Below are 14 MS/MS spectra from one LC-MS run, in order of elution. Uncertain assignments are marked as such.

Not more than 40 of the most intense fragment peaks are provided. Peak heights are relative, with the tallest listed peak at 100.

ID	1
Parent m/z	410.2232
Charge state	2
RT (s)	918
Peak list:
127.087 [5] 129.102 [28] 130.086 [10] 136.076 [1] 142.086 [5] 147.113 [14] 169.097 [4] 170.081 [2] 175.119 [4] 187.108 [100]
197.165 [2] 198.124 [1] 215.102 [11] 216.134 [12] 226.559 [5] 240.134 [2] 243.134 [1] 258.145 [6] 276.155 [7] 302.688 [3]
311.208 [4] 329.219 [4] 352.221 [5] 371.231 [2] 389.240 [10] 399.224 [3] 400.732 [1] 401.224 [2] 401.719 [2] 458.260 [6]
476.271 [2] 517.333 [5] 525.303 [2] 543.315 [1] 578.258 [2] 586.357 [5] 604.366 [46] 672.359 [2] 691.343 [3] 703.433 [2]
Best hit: KLGDC[+57.0215]VK
Confidence: 0.60
Measured neutral mass: 818.432 Da
Fragment ions: 129.10 (y1-H2O), 147.11 (y1), 130.09 (y1-NH3), 691.34 (y6), 401.22 (precursor-H2O²⁺), 578.26 (y5)
Likely interfering peptide: DVSKLEK (2+, m/z 409.73): 215.10 (b2), 276.16 (y2), 389.24 (y3), 517.33 (y4), 543.32 (b5), 604.37 (y5), 672.36 (b6), 703.43 (y6)

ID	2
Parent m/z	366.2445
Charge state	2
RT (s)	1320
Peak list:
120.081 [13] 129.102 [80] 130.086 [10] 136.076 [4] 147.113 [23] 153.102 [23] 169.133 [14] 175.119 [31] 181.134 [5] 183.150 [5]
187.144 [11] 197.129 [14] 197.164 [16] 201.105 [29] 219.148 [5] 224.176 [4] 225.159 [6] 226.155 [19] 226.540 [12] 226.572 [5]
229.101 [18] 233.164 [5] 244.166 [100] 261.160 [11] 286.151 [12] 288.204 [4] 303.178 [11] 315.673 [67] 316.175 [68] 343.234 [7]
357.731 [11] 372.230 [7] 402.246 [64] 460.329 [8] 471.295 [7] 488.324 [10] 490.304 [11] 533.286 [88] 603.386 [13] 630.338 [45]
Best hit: none found
Measured neutral mass: 730.474 Da

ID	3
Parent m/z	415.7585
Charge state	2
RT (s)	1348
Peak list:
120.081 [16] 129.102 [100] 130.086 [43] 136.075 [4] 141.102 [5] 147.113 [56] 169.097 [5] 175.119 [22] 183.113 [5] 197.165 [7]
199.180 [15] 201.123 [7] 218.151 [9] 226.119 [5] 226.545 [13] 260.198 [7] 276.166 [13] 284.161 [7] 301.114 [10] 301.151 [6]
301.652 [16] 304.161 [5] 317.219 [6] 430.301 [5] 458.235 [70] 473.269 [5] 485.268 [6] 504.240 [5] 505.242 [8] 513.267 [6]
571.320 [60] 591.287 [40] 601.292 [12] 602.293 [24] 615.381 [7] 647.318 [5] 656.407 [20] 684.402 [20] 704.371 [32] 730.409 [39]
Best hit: RSVDLIK
Confidence: 0.45
Measured neutral mass: 829.502 Da
Fragment ions: 129.10 (y1-H2O), 458.24 (b4), 571.32 (b5), 147.11 (y1), 130.09 (y1-NH3), 684.40 (b6), 656.41 (a6), 260.20 (y2)

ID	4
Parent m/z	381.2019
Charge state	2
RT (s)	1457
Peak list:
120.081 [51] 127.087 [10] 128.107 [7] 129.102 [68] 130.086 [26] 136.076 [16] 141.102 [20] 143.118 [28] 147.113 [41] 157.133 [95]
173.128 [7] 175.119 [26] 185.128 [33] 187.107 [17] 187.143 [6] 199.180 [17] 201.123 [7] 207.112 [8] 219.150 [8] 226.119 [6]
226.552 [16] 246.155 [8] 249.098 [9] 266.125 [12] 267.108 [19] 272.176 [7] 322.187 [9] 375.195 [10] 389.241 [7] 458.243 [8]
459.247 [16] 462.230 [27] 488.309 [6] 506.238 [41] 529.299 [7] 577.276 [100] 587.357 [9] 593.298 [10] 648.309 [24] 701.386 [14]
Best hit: not identified
Measured neutral mass: 760.389 Da

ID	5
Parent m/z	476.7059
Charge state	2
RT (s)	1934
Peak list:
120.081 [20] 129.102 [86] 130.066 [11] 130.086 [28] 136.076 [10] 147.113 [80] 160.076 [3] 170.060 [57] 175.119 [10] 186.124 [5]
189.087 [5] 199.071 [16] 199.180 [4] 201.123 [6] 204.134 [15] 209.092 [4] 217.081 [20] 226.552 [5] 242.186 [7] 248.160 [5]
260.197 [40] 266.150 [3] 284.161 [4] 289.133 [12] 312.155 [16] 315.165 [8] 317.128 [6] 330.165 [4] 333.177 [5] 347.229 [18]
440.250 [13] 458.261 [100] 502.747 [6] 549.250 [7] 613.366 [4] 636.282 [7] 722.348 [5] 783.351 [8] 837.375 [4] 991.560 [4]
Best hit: unknown
Measured neutral mass: 951.397 Da

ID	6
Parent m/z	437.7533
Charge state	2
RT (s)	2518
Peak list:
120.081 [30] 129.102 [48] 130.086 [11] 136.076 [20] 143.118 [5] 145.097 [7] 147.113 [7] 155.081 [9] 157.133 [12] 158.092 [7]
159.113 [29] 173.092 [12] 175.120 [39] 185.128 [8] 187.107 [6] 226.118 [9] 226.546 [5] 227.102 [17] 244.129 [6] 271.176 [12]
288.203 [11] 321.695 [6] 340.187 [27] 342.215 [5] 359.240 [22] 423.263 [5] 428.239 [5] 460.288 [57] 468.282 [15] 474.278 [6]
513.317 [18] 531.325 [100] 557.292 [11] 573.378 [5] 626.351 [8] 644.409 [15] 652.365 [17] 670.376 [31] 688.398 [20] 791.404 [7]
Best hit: SVDLAITR
Confidence: 0.65
Measured neutral mass: 873.492 Da
Fragment ions: 460.29 (y4), 175.12 (y1), 159.11 (a2), 688.40 (y6), 158.09 (y1-NH3), 187.11 (b2)
Likely interfering peptide: TTKPELIATAIR (3+, m/z 438.60): 288.20 (y2), 359.24 (y3), 531.33 (y5), 557.29 (b5), 644.41 (y6), 670.38 (b6)

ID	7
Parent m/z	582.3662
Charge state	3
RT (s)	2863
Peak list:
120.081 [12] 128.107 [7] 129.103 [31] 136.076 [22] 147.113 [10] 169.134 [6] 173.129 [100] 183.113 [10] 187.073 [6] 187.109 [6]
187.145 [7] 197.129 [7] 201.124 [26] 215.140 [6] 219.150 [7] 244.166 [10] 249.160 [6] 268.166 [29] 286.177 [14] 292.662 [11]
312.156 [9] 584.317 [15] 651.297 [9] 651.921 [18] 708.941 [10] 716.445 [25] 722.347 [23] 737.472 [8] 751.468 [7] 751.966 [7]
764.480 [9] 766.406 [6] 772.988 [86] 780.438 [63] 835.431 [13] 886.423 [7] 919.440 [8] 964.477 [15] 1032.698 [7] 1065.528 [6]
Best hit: SIIENRPILIRPVPK
Confidence: 0.55
Also possible: SILENRPILIRPVPK (prob. 0.35)
The I/L forms fit the peaks equally well.
Measured neutral mass: 1744.077 Da
Fragment ions, taking the likeliest candidate: 173.13 (a2), 772.99 (y13²⁺), 129.10 (y1-H2O), 201.12 (b2), 716.45 (y12²⁺), 651.92 (y11²⁺), 147.11 (y1), 183.11 (b2-H2O), 244.17 (y2), 764.48 (y13-NH3²⁺), 1032.70 (y9), 197.13 (internal PV), 751.97 (b13²⁺ 13C), 751.47 (b13²⁺), 169.13 (internal PV-CO)
Likely interfering peptide: VTEIAFEEAR (2+, m/z 582.80): 722.35 (y6), 835.43 (y7), 919.44 (b8), 964.48 (y8), 1065.53 (y9)

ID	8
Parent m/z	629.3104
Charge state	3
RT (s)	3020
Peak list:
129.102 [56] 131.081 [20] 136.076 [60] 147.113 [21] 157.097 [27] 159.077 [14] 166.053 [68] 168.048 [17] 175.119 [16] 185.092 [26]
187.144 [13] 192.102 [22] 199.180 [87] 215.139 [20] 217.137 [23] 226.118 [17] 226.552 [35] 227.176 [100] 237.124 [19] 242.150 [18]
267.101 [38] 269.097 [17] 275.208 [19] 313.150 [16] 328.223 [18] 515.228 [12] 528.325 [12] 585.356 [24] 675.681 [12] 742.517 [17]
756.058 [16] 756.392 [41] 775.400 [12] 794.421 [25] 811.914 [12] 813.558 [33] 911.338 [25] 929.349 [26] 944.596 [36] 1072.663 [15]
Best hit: YTGGLADTVKEYNPETK
Confidence: 0.50
Measured neutral mass: 1884.909 Da
Fragment ions: 136.08 (imm. Y), 129.10 (y1-H2O), 147.11 (y1), 237.12 (a2)

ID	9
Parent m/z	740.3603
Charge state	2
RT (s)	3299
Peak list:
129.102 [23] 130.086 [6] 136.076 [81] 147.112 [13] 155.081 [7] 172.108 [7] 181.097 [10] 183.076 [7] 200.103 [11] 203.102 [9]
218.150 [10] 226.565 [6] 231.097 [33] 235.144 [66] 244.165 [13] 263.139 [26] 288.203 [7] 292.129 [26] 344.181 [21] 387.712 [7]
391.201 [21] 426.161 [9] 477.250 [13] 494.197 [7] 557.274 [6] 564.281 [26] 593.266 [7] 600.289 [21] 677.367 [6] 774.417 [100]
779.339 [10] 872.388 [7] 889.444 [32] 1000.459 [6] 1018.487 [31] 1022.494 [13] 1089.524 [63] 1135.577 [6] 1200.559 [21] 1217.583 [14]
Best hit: VYQAEDPLSC[+57.0215]VAK
Confidence: 0.98
Protein: Cell shape-determining protein MreB (mreB, H9U9P1)
Location: 306-318
Measured neutral mass: 1478.706 Da
Residues the ladder does not order: V1-Y2, C10-V11
Fragment ions: 774.42 (y7), 136.08 (imm. Y), 235.14 (a2), 1089.52 (y10), 889.44 (y8), 1018.49 (y9), 292.13 (internal YQ), 564.28 (y5), 263.14 (b2), 129.10 (y1-H2O), 391.20 (b3), 600.29 (y11-H2O²⁺), 1200.56 (y11-NH3), 1217.58 (y11), 477.25 (y4), 147.11 (y1), 200.10 (internal QA), 218.15 (y2), 172.11 (internal QA-CO), 387.71 (y7²⁺), 557.27 (internal PLSC[+57.0215]V), 677.37 (y6), 130.09 (y1-NH3)

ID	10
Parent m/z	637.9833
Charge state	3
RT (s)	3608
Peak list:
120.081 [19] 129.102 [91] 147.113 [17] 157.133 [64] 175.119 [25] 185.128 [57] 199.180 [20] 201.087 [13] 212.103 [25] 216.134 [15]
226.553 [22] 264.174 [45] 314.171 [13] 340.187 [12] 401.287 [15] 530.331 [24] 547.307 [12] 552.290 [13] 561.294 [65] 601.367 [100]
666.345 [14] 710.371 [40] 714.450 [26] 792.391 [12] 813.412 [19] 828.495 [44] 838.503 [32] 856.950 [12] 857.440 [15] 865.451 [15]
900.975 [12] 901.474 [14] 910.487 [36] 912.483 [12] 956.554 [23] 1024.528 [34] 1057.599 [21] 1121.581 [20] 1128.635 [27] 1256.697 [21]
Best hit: RYTAELMEEFDVRPR
Confidence: 0.50
Measured neutral mass: 1910.928 Da
Fragment ions: 264.17 (y4²⁺), 175.12 (y1), 120.08 (imm. F)

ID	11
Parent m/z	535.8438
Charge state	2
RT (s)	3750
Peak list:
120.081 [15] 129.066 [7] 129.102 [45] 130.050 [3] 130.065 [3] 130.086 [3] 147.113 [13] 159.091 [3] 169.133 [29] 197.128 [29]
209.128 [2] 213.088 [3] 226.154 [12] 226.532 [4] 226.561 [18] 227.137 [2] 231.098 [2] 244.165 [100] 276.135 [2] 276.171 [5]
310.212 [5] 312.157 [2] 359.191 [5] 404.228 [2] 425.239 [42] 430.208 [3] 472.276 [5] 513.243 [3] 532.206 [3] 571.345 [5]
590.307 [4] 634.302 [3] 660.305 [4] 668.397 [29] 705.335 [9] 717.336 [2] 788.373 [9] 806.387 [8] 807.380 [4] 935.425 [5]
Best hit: not identified
Measured neutral mass: 1069.673 Da
Part of the spectrum fits: AGFKWDTEPVIDPK (3+, m/z 534.94): 129.07 (b2), 147.11 (y1), 244.17 (y2), 276.14 (b3), 359.19 (y3), 404.23 (b4), 472.28 (y4), 571.35 (y5), 590.31 (b5), 668.40 (y6), 705.34 (b6), 806.39 (b7), 935.43 (b8)

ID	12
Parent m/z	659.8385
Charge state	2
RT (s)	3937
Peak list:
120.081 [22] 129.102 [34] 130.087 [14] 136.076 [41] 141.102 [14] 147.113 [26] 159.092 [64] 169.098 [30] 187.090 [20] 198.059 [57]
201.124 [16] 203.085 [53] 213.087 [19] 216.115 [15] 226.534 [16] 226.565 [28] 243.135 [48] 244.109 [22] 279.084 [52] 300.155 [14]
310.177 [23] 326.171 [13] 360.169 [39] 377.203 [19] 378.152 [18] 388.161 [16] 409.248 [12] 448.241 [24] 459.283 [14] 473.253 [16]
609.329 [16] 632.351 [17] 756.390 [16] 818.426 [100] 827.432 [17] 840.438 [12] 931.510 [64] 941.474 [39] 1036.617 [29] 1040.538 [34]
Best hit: not identified
Measured neutral mass: 1317.662 Da
Part of the spectrum fits: M[+15.9949]MVNAFAEVYK (2+, m/z 659.81): 147.11 (y1), 279.08 (b2), 310.18 (y2), 378.15 (b3), 756.39 (y6), 827.43 (y7), 941.47 (y8), 1040.54 (y9)

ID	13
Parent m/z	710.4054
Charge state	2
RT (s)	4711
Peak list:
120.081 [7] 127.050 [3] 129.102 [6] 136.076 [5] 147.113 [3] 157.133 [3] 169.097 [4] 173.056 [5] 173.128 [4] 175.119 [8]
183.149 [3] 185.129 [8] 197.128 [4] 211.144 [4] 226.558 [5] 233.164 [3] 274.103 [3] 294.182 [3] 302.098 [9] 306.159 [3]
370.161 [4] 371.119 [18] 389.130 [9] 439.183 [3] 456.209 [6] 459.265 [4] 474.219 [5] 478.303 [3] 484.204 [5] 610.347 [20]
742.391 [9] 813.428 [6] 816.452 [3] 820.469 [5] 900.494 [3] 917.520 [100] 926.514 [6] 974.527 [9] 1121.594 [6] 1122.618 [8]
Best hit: no peptide assigned
Measured neutral mass: 1418.796 Da

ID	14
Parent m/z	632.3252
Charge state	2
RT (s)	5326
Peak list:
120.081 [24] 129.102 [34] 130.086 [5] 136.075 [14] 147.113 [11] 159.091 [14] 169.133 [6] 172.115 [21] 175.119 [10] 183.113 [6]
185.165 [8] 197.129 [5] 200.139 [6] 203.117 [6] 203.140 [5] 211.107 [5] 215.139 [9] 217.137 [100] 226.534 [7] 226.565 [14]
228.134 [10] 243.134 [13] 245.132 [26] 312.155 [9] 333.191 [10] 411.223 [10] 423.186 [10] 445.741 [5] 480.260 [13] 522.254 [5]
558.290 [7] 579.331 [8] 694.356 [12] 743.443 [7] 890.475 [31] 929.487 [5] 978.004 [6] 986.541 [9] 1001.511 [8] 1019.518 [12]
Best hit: not identified
Measured neutral mass: 1262.636 Da

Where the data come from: Biological source: Fervidobacterium pennivorans DSM 9078. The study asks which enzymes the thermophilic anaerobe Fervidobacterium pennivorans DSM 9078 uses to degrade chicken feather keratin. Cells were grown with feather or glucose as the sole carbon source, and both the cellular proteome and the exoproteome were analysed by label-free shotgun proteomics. Proteins were extracted by bead-beating, briefly run into SDS-PAGE as a single band, alkylated and digested with trypsin. Peptides were analysed on an Orbitrap Exploris 480 in data-dependent mode and quantified by spectral counting. Experimental condition: strain: DSM 9078; genome: CP003260. Cleavage enzyme: trypsin. The spectra were recorded on Orbitrap Exploris 480.